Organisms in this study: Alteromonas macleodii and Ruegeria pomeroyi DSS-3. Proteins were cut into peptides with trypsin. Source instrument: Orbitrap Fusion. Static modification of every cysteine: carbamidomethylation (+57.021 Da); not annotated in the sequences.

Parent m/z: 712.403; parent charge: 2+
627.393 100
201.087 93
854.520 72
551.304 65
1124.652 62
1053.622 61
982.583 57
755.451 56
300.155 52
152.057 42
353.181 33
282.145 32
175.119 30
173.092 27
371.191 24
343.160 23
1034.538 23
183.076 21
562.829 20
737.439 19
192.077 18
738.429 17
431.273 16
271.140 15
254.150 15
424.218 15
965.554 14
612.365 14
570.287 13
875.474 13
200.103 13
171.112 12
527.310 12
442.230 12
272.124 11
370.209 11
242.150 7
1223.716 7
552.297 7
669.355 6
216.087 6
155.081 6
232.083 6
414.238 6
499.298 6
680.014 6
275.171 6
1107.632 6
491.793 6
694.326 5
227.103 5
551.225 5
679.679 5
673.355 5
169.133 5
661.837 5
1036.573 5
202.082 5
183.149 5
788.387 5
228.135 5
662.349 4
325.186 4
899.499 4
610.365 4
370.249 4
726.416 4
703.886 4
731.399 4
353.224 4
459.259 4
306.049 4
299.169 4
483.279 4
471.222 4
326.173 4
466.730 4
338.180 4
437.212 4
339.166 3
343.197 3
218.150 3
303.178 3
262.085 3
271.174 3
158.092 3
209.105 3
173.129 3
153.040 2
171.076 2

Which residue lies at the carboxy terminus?
K (lysine).

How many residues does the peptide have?
14 residues in total.

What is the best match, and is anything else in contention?
EAVAAQVQPVRGAK (0.99)

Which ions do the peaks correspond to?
{"AV internal": 171.11, "a2": 173.09, "b2-H2O": 183.08, "AQ internal": 200.10, "b2": 201.09, "y2": 218.15, "QV internal": 228.14, "AVA internal": 242.15, "AAQ internal": 271.14, "y3": 275.17, "b3-H2O": 282.15, "AQV internal": 299.17, "b3": 300.16, "VQP internal": 325.19, "a4": 343.20, "b4-H2O": 353.18, "VAAQ internal": 370.21, "b4": 371.19, "b5-H2O": 424.22, "y4": 431.27, "b5": 442.23, "y9-NH3^2": 483.28, "y9^2": 491.79, "y10^2": 527.31, "y11^2": 562.83, "b6": 570.29, "y6-NH3": 610.37, "y12^2": 612.37, "y6": 627.39, "b7": 669.36, "parent-NH3^2": 703.89, "y7-NH3": 738.43, "y7": 755.45, "y8": 854.52, "y9-NH3": 965.55, "y9": 982.58, "y10": 1053.62, "y11-NH3": 1107.63, "y11": 1124.65, "y12": 1223.72}